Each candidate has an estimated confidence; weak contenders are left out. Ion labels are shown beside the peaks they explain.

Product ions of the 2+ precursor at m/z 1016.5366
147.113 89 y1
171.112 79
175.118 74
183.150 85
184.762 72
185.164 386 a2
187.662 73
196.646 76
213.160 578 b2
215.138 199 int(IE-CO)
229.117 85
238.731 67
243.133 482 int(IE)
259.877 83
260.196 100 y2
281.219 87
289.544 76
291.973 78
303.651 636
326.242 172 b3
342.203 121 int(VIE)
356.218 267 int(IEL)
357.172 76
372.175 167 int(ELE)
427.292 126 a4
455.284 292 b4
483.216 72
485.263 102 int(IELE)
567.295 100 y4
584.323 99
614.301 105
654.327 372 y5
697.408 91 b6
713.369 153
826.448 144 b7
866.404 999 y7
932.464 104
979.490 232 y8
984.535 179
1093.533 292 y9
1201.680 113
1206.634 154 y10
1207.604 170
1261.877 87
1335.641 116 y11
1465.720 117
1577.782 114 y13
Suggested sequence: LVIELEELNLPDSC[Carbamidomethyl]FLK
Match probability: 99%
Modifications: carbamidomethylation on C14; Chemical formula: C92H150N20O29S; Monoisotopic mass: 2031.0598 Da; Mass error: -0.6 ppm; Share of listed intensity explained: 67%; Bond coverage: 12 of 16; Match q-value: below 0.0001; Protein's organism: Homo sapiens; Precursor neutral mass: 2031.059 Da; Residues the ladder does not order: L1-V2, L5-E6, P11-D12, C14-F15

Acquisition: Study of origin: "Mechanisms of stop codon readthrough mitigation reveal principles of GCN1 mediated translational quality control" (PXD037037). Species in the dataset: Caenorhabditis elegans and Homo sapiens. The study examines how metazoan cells clear proteins made by stop codon readthrough into the 3′UTR, involving the BAG6 chaperone complex and the ribosome collision sensor GCN1. Proteomics covers affinity pull-downs (GFP-Trap interactome and mRNA pull-down of a YFP reporter) from C. elegans and samples from human HEK293 cells. Protease: trypsin. For these measurements the instrument was Q Exactive HF and fragmentation was done by HCD.